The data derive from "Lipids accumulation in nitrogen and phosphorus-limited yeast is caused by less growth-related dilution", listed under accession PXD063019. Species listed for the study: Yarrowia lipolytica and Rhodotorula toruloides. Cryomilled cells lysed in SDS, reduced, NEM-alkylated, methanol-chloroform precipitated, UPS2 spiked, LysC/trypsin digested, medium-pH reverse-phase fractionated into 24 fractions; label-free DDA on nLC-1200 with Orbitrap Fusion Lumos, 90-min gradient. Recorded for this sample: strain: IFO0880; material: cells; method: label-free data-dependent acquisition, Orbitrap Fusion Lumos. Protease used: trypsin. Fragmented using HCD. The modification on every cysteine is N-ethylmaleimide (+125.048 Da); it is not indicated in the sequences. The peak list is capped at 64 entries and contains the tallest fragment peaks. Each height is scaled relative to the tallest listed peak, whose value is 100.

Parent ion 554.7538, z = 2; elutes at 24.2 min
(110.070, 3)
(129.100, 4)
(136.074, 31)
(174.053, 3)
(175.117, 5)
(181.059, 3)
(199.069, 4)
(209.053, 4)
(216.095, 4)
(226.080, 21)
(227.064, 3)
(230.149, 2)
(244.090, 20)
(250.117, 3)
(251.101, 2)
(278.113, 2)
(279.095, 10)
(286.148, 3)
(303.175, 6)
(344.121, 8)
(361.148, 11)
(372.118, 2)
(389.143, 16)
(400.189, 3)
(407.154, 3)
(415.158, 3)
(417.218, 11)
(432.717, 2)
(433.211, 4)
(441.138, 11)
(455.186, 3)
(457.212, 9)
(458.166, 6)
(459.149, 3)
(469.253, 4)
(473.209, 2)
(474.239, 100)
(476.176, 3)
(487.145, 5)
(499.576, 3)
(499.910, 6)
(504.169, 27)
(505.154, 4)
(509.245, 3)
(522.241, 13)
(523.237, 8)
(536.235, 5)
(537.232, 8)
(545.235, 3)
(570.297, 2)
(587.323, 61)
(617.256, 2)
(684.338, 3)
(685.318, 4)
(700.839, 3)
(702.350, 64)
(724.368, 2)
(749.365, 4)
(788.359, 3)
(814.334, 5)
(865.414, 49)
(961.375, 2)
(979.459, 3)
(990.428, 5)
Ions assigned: 474.24 [y4]; 702.35 [y6]; 587.32 [y5]; 865.41 [y7]; 136.07 [imm Y]; 504.17 [b4-H2O]; 226.08 [b2-H2O]; 244.09 [b2]; 389.14 [b3-H2O]; 417.22 [y3]; 279.10 [YD internal]; 457.21 [y4-NH3]; 303.18 [y2]; 175.12 [y1]; 216.10 [a2]; 433.21 [y7++]; 505.15 [b4-NH3]; 685.32 [y6-NH3]; 286.15 [y2-NH3]; 227.06 [b2-NH3]; 979.46 [y8]; 250.12 [NY-CO internal]; 400.19 [y3-NH3]; 684.34 [y6-H2O]; 407.15 [b3]; 251.10 [YD-CO internal]; 617.26 [b5-H2O]; 570.30 [y5-NH3]; 278.11 [NY internal]
Best candidate: ENYDLGNQR
Probability correct: 0.99
Modified residues: none | Precursor mass error: -1.3 ppm | Bond coverage: 8 of 8 | Residues the ladder does not order: none